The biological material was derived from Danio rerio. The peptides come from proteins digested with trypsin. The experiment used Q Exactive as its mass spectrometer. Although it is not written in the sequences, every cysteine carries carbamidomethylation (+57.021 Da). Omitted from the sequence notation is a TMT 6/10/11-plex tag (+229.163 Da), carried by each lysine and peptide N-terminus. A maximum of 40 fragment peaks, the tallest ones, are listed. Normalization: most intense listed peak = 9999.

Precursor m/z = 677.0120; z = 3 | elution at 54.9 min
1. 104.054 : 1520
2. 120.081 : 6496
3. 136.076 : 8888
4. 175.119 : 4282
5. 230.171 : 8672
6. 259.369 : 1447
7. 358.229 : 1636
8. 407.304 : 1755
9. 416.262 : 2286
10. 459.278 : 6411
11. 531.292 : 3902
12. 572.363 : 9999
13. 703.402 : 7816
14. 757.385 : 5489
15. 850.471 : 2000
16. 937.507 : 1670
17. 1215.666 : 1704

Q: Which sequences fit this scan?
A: QTLMFSATYPEDIQR (secure)

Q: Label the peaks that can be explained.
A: 104.054 immonium M; 120.081 immonium F; 136.076 immonium Y; 175.119 y1; 230.171 whole tag; 358.229 b1; 416.262 y3; 459.278 b2; 531.292 y4; 572.363 b3; 703.402 b4; 757.385 y6; 850.471 b5; 937.507 b6

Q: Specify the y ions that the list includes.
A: y1, y3, y4 and y6.

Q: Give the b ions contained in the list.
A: b1, b2, b3, b4, b5 and b6.